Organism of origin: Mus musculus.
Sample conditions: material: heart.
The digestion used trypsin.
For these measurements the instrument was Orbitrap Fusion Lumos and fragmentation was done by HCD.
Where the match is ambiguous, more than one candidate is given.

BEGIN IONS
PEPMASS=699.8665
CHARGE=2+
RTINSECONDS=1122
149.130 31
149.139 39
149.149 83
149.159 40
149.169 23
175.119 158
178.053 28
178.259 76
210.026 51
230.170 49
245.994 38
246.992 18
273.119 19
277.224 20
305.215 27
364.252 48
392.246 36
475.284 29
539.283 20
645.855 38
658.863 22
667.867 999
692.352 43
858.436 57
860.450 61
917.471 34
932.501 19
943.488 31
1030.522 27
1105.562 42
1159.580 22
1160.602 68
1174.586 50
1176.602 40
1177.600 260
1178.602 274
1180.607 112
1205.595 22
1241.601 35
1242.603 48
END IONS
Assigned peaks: y1 +R = 175.119, y8 = 860.450, b1 +[+304.2071]-S = 392.246, b2 +M[+15.9949] = 539.283, y2-NH3 = 273.119, y9-CH4SO = 943.488, b2-CH4SO = 475.284, b7-CH4SO = 932.501, a1 = 364.252, precursor-CH4SO++ = 667.867, whole tag = 305.215
Interpretation: [+304.2071]-SM[+15.9949]PTSTALDR
Reliability: 90%
Explained intensity: 46%; Cleavages seen: 3 of 9; Species: Mus musculus; Order not shown by the fragments: P3-D9